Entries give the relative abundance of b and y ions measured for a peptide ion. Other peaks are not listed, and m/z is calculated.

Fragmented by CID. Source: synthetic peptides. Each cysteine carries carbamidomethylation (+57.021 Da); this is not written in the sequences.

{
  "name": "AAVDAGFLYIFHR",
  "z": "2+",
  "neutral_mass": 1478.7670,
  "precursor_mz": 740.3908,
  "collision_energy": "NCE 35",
  "MZ": [242.150,312.178,357.177,428.214,459.246,485.235,498.277,526.787,562.306,572.330,619.819,632.304,653.335,669.354,704.872,735.394,745.388,848.478,908.451,995.546,1021.535,1052.568,1123.605,1168.604,1238.632,1305.663,1337.700],
  "rel_int": [2,18,7,7,79,6,6,15,52,70,37,25,7,48,19,56,7,91,20,55,19,100,38,13,31,27,4],
  "label": ["b(3)","y(2)","b(4)","b(5)","y(3)","b(6)","y(7)++","y(8)++","y(9)++","y(4)","y(10)++","b(7)","b(12)++","y(11)++","y(12)++","y(5)","b(8)","y(6)","b(9)","y(7)","b(10)","y(8)","y(9)","b(11)","y(10)","b(12)","y(11)"]
}

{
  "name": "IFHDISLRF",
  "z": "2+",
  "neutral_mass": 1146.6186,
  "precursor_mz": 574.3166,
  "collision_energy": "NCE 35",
  "MZ": [166.086,257.126,261.160,318.197,322.187,357.184,398.219,435.271,444.240,491.777,513.246,517.775,522.303,626.330,635.388,713.362,750.414,826.446,887.473,982.547,1034.542],
  "rel_int": [1,1,3,1,3,1,15,8,100,44,8,27,15,8,13,2,27,1,13,3,1],
  "label": ["y(1)","b(4)++","b(2)","y(5)++","y(2)","b(6)++","b(3)","y(3)","y(7)++","b(8)++","b(4)","y(8)++","y(4)","b(5)","y(5)","b(6)","y(6)","b(7)","y(7)","b(8)","y(8)"]
}

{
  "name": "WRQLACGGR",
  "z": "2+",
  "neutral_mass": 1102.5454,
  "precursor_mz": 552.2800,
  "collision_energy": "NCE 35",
  "MZ": [175.119,225.100,232.140,289.162,317.160,328.187,343.188,381.190,449.193,459.240,465.224,471.246,520.230,584.330,633.314,655.367,761.372,815.398,872.420,917.473,929.441],
  "rel_int": [8,1,2,8,1,1,32,2,18,35,3,11,100,13,33,27,86,15,8,1,28],
  "label": ["y(1)","y(4)++","y(2)","y(3)","y(6)++","b(5)++","b(2)","y(7)++","y(4)","y(8)++","b(8)++","b(3)","y(5)","b(4)","y(6)","b(5)","y(7)","b(6)","b(7)","y(8)","b(8)"]
}

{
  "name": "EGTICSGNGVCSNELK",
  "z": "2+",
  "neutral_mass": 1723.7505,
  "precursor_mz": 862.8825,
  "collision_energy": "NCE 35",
  "MZ": [260.197,288.119,389.239,401.203,503.282,510.743,539.253,561.234,590.314,648.266,662.785,705.287,719.327,750.345,769.851,798.361,819.330,849.413,876.352,906.435,975.420,1020.478,1077.499,1135.451,1164.531,1222.483,1324.562,1336.526,1437.646,1465.568,1578.652,1595.715],
  "rel_int": [4,3,5,5,11,2,8,4,33,3,23,3,22,100,8,17,17,15,2,37,8,17,48,13,74,3,67,3,2,3,6,1],
  "label": ["y(2)","b(3)","y(3)","b(4)","y(4)","y(9)++","y(10)++","b(5)","y(5)","b(6)","y(12)++","b(7)","y(13)++","y(6)","y(14)++","y(15)++","b(8)","y(7)","b(9)","y(8)","b(10)","y(9)","y(10)","b(11)","y(11)","b(12)","y(12)","b(13)","y(13)","b(14)","b(15)","y(15)"]
}

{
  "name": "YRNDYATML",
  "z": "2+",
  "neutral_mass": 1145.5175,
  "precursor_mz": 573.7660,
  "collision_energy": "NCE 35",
  "MZ": [263.142,275.124,320.172,364.190,392.175,434.215,435.227,492.234,508.219,549.242,598.291,712.305,713.317,783.342,827.360,884.390,983.461,1015.430],
  "rel_int": [27,1,2,14,1,11,7,2,100,8,2,12,4,33,1,69,1,22],
  "label": ["y(2)","b(4)++","b(2)","y(3)","b(6)++","b(3)","y(4)","y(8)++","b(8)++","b(4)","y(5)","b(5)","y(6)","b(6)","y(7)","b(7)","y(8)","b(8)"]
}

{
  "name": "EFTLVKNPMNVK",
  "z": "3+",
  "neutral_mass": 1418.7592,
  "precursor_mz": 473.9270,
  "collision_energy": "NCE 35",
  "MZ": [147.113,246.136,246.181,277.118,294.662,351.684,359.710,360.224,378.166,415.731,416.732,465.258,465.265,491.250,491.265,521.807,530.778,572.331,588.317,590.318,637.334,645.866,702.360,718.413,830.455,832.456,929.509,929.524],
  "rel_int": [1,1,1,3,76,7,1,24,1,95,49,86,86,4,4,26,1,76,100,7,1,2,5,1,1,1,1,1],
  "label": ["y(1)","y(4)++","y(2)","b(2)","y(5)++","y(6)++","b(6)++","y(3)","b(3)","y(7)++","b(7)++","b(8)++","y(8)++","b(4)","y(4)","y(9)++","b(9)++","y(10)++","y(5)","b(5)","b(11)++","y(11)++","y(6)","b(6)","y(7)","b(7)","b(8)","y(8)"]
}

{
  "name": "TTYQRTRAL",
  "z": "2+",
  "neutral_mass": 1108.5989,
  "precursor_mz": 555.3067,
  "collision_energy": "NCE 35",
  "MZ": [203.103,203.139,308.698,359.240,366.166,372.727,376.190,454.241,454.259,460.288,489.759,494.225,504.783,616.389,650.326,744.448,751.373,907.474,907.511,978.512],
  "rel_int": [15,15,3,8,4,5,2,100,100,36,29,13,11,3,13,2,5,3,3,1],
  "label": ["b(2)","y(2)","y(5)++","y(3)","b(3)","y(6)++","b(6)++","b(7)++","y(7)++","y(4)","b(8)++","b(4)","y(8)++","y(5)","b(5)","y(6)","b(6)","b(7)","y(7)","b(8)"]
}

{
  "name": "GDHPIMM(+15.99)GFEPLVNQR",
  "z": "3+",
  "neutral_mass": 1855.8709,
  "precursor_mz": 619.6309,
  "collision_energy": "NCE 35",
  "MZ": [175.119,204.087,303.178,310.115,315.190,326.150,363.716,399.667,407.167,417.220,428.178,428.238,501.712,501.772,516.289,520.251,566.234,603.800,629.373,651.292,669.321,671.302,720.836,725.863,726.426,774.389,777.858,798.327,841.887,842.919,855.349,855.468,900.432,1002.417,1002.537,1059.558,1131.460,1337.634],
  "rel_int": [1,1,1,1,1,1,63,1,1,14,6,6,17,17,16,2,100,1,6,1,3,12,19,1,62,1,2,2,2,1,9,9,1,7,7,1,24,1],
  "label": ["y(1)","b(4)++","y(2)","b(3)","y(5)++","b(6)++","y(6)++","b(7)++","b(4)","y(3)","b(8)++","y(7)++","b(9)++","y(8)++","y(4)","b(5)","b(10)++","y(10)++","y(5)","b(6)","y(11)++","b(12)++","b(13)++","y(12)++","y(6)","y(13)++","b(14)++","b(7)","b(15)++","y(14)++","b(8)","y(7)","y(15)++","b(9)","y(8)","y(9)","b(10)","y(11)"]
}

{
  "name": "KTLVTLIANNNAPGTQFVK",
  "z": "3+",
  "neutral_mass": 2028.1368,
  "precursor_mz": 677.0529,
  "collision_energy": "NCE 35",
  "MZ": [197.128,230.150,246.181,261.158,272.179,340.192,343.234,385.263,388.719,393.250,420.781,424.237,442.302,481.259,521.308,534.824,538.280,543.350,591.846,595.302,622.356,627.364,630.820,656.434,679.377,687.362,704.401,743.904,754.925,769.518,776.430,794.428,818.954,840.555,843.962,847.467,892.489,900.504,942.023,951.028,954.598,961.510,1068.641,1075.553,1182.684,1189.596,1253.721,1260.633,1350.774,1636.902],
  "rel_int": [1,1,1,1,1,1,1,1,35,3,1,5,4,2,3,6,4,4,19,11,6,69,16,8,1,3,1,2,1,15,100,3,2,5,2,12,2,2,14,1,3,5,1,1,2,1,9,1,1,1],
  "label": ["y(3)++","b(2)","y(2)","y(4)++","b(5)++","y(6)++","b(3)","b(7)++","y(7)++","y(3)","b(8)++","y(8)++","b(4)","y(9)++","y(4)","b(10)++","y(10)++","b(5)","b(11)++","y(11)++","y(5)","b(12)++","y(12)++","b(6)","y(6)","y(13)++","b(14)++","y(14)++","b(15)++","b(7)","y(7)","y(15)++","b(16)++","b(8)","y(16)++","y(8)","b(17)++","y(17)++","b(18)++","y(18)++","b(9)","y(9)","b(10)","y(10)","b(11)","y(11)","b(12)","y(12)","b(13)","b(16)"]
}

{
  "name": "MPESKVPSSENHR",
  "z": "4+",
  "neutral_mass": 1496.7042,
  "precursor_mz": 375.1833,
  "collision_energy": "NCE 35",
  "MZ": [156.593,175.119,213.614,214.770,229.101,276.132,278.135,287.139,309.154,321.651,336.673,358.143,365.167,380.863,385.199,423.878,426.221,428.715,441.871,445.175,456.229,463.228,472.231,527.275,536.753,555.263,570.791,573.270,593.774,635.313,642.295,662.304,672.339,729.327,769.391,826.380,925.449,943.455],
  "rel_int": [1,1,1,1,1,7,1,1,3,1,3,1,1,3,1,2,1,1,1,1,100,1,1,1,1,1,1,2,1,1,1,1,1,1,1,1,1,1],
  "label": ["y(2)++","y(1)","y(3)++","y(5)+++","b(2)","y(7)+++","y(4)++","b(5)++","y(8)+++","y(5)++","b(6)++","b(3)","y(6)++","y(10)+++","b(7)++","y(11)+++","y(3)","b(8)++","b(12)+++","b(4)","y(12)+++","y(8)++","b(9)++","y(9)++","b(10)++","y(4)","y(10)++","b(5)","b(11)++","y(11)++","y(5)","b(12)++","b(6)","y(6)","b(7)","y(7)","y(8)","b(9)"]
}

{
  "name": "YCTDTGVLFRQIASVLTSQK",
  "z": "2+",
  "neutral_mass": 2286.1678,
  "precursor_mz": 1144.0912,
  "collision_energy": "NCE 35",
  "MZ": [324.101,362.203,425.149,463.251,537.811,540.176,576.335,607.287,641.224,671.316,675.404,689.396,698.245,762.436,763.377,795.472,797.313,823.983,833.473,856.427,910.398,932.020,946.557,963.493,1007.009,1057.466,1062.560,1074.615,1213.567,1230.716,1341.626,1377.785,1454.710,1490.869,1525.747,1589.937,1612.779,1646.959,1711.847,1748.006,1824.931,1863.033,1925.979,1964.081],
  "rel_int": [3,35,3,79,10,15,97,15,9,20,44,9,15,100,69,14,26,29,87,27,22,26,35,22,30,58,54,49,37,40,32,39,73,37,68,8,21,11,62,8,32,4,18,1],
  "label": ["b(2)","y(3)","b(3)","y(4)","y(10)++","b(4)","y(5)","b(10)++","b(5)","b(11)++","y(6)","y(12)++","b(6)","y(7)","b(13)++","y(14)++","b(7)","y(15)++","y(8)","b(15)++","b(8)","y(17)++","y(9)","b(17)++","b(18)++","b(9)","y(19)++","y(10)","b(10)","y(11)","b(11)","y(12)","b(12)","y(13)","b(13)","y(14)","b(14)","y(15)","b(15)","y(16)","b(16)","y(17)","b(17)","y(18)"]
}